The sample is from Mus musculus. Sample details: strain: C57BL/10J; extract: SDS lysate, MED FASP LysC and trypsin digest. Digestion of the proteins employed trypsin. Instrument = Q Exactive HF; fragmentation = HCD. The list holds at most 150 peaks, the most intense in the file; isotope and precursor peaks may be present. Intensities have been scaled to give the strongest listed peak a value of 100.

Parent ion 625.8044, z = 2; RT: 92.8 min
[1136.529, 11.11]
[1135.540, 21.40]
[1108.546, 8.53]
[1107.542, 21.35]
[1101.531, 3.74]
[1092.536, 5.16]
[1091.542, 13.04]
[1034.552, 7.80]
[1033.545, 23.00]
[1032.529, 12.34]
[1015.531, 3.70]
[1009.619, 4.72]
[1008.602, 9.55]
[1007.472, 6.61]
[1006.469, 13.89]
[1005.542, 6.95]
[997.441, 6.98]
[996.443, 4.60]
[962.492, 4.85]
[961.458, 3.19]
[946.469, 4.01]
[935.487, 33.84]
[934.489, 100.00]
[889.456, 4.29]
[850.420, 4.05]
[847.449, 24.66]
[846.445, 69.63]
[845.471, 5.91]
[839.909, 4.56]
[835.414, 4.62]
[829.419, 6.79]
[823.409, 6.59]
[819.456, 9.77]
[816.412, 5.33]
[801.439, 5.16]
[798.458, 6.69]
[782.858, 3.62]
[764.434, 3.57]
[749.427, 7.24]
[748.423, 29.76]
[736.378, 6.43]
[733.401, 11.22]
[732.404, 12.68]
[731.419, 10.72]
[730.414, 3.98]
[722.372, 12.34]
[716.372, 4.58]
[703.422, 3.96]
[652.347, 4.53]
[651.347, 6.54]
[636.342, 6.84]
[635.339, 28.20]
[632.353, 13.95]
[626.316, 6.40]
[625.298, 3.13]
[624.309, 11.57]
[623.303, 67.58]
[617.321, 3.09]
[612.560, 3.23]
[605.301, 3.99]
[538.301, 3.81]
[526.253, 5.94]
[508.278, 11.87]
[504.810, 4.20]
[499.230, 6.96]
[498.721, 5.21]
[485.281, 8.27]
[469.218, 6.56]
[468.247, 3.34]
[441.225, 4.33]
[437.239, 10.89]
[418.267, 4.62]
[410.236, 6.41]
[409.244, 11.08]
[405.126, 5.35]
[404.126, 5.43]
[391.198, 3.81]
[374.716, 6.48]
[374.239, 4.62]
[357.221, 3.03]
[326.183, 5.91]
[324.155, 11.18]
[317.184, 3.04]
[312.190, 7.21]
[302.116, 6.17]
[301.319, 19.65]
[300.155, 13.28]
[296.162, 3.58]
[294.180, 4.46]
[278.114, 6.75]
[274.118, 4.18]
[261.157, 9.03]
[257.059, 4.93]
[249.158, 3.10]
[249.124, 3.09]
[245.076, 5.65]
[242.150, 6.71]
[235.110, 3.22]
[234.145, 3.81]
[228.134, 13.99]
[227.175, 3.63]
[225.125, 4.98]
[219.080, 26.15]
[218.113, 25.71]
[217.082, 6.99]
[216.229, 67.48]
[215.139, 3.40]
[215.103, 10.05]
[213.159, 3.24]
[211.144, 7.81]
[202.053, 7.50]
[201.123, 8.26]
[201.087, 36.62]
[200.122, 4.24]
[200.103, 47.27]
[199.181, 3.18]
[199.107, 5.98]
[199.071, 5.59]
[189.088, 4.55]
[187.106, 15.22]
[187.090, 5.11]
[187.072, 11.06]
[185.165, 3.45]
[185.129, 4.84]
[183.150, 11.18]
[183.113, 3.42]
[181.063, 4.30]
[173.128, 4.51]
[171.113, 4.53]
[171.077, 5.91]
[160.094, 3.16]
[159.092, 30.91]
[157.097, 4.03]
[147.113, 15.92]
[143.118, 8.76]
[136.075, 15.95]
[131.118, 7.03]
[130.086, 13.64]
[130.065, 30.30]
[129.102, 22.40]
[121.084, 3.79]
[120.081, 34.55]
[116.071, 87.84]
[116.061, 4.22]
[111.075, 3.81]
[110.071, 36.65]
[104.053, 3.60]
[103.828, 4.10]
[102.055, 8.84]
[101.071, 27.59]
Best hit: RSIQFVDWCP (confidence 0.99)
Calculated monoisotopic mass: 1249.5914 Da; Precursor mass error: +2.3 ppm; Share of listed intensity explained: 24%; Cleavages seen: 7 of 9; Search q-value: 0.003; Neutral mass: 1249.594 Da
Ions assigned: 116.071 = y1 | 846.445 = b7 | 120.081 = imm F | 159.092 = imm W | 101.071 = imm Q | 219.080 = y2 | 847.449 = b7 13C | 1135.540 = b9 | 1107.542 = a9 | 632.353 = b5 | 1032.529 = b8 | 731.419 = b6 | 1108.546 = a9 13C | 485.281 = b4 | 829.419 = b7-NH3 | 405.126 = DWC internal | 703.422 = a6 | 121.084 = imm F 13C | 160.094 = imm W 13C | 357.221 = b3